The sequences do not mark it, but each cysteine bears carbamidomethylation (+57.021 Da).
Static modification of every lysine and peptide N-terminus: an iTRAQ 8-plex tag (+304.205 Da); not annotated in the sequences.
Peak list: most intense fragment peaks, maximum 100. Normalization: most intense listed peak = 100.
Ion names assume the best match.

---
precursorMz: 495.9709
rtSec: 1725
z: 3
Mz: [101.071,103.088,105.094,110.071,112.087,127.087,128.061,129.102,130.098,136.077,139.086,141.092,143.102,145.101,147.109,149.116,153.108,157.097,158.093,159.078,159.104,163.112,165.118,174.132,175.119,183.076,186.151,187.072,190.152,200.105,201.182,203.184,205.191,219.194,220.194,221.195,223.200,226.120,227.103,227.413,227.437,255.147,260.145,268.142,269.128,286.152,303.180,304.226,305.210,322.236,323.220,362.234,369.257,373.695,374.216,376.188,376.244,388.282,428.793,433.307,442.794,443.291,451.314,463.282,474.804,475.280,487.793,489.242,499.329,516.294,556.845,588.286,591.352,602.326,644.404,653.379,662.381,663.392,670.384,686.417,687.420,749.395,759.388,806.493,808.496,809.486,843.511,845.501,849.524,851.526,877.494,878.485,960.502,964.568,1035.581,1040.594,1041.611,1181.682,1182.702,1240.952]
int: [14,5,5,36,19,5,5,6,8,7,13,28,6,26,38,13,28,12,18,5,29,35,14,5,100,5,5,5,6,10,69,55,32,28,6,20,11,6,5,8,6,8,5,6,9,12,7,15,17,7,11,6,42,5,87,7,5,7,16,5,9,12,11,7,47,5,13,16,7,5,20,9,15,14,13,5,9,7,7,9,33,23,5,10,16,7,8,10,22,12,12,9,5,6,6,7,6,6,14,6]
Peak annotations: y1 +R at 175.12, y2 +Q at 303.18, y3 +A at 374.22, y4 +D at 489.24, y5 +L at 602.33, y6 +F at 749.40, b1(2+) +K at 369.26, b2(2+) +F at 442.79, b4(2+) +LD at 556.85, y1-NH3 at 158.09, y2-NH3 at 286.15, int. FLD at 376.19, Imm-Q at 101.07, Imm-R-NH3 at 112.09, tag ion at 305.21
Best match: KFLDAQR (prob. 99%)
Formula: C53[13C]14H112N18[15N]2O17 | Monoisotopic mass: 1484.8925 Da | Bond coverage: 6 of 6 | Neutral mass: 1484.891 Da

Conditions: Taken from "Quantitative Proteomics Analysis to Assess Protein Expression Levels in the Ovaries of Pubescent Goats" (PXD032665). Sample from Capra hircus. The study compares ovarian protein abundance between prepubertal and pubertal goats of an indigenous breed to find proteins linked to puberty onset. Left ovaries from three prepubertal and three pubertal goats were labelled with iTRAQ, pooled and analysed together by LC-MS/MS. Conditions of this sample: strain: Anhui white goat; material: ovary; itraq mix: prepubertal and pubertal ovaries. Digestion protease: trypsin. Data were collected on Q Exactive HF.